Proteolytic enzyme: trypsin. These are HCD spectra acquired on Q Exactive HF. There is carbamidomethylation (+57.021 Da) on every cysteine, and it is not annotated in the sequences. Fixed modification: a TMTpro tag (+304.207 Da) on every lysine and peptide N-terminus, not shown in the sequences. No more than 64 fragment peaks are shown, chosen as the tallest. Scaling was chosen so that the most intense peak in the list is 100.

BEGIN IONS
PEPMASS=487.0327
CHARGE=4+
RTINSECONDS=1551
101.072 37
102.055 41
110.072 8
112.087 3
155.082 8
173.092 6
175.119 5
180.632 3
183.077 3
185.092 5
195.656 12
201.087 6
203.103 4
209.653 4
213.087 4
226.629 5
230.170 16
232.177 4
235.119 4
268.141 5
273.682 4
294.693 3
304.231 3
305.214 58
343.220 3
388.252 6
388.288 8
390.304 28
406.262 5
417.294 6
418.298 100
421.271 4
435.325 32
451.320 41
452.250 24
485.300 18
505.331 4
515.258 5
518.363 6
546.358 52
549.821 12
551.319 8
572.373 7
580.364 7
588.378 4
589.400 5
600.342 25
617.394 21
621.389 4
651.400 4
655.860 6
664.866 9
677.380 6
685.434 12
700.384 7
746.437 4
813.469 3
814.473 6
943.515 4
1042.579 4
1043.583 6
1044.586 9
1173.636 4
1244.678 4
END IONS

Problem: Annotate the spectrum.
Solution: b1 (418.298), tag ion (305.214), b2 (546.358), E immonium (102.055), y1 (451.320), Q immonium (101.072), a1 (390.304), y7^2 (600.342), b3 (617.394), y5^2 (485.300), y6^2 (549.821), y3 (685.434), y8^2 (664.866), H immonium (110.072), y9^2 (700.384), y8-H2O^2 (655.860), a2 (518.363), internal-AE (201.087), internal-AE-CO (173.092), internal-TEQR (515.258), a3 (589.400), y2 (588.378), b4 (746.437), y4^2 (421.271), internal-PH (235.119), y2^2 (294.693), internal-AE-H2O (183.077), y3^2 (343.220), R-NH3 immonium (112.087)

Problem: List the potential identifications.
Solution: LQAETEQRPHK - 99%

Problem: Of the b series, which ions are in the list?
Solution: b1, b2, b3 and b4.

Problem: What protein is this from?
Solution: Probable sucrose-phosphatase 2 (SPP2, Q9SJ66), residues 119 to 129 (shared; other genes: 1).

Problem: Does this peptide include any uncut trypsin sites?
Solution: No, none.